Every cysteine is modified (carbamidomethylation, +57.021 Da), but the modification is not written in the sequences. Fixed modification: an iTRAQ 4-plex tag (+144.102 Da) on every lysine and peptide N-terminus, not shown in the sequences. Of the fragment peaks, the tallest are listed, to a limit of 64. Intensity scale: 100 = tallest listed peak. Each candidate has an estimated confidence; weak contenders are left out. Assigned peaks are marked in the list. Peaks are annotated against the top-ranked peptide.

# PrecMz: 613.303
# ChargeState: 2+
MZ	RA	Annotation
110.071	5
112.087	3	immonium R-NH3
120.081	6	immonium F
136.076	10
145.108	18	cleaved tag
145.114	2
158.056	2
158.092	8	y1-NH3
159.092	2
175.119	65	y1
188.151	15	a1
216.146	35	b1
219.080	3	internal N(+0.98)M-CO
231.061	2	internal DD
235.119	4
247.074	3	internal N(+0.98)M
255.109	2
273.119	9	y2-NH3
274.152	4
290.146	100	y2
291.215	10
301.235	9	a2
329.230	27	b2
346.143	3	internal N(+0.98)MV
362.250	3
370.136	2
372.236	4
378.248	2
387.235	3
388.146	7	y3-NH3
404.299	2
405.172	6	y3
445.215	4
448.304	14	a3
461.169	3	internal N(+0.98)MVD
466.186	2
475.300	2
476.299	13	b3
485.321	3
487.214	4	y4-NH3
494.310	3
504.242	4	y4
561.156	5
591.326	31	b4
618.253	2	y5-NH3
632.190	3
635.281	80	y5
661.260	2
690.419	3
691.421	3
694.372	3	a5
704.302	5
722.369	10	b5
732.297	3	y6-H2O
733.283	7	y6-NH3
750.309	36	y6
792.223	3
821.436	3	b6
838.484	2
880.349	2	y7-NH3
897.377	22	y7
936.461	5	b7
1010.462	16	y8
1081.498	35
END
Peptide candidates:
* ALFN(+0.98)MVDDR (confident, 99%)
Modifications: deamidation on N4
Chemical formula: C50[13C]3H84N13[15N]O17S
Monoisotopic mass: 1224.5931 Da
Cleavages seen: 8 of 8
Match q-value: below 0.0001
Protein: Cytosolic 5'-nucleotidase 1B (Nt5c1b, Q91YE9)
Protein positions: 277-285
Organism: Mus musculus

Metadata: This sample is of Mus musculus origin. Proteins were proteolysed with trypsin. Data acquired on Q Exactive.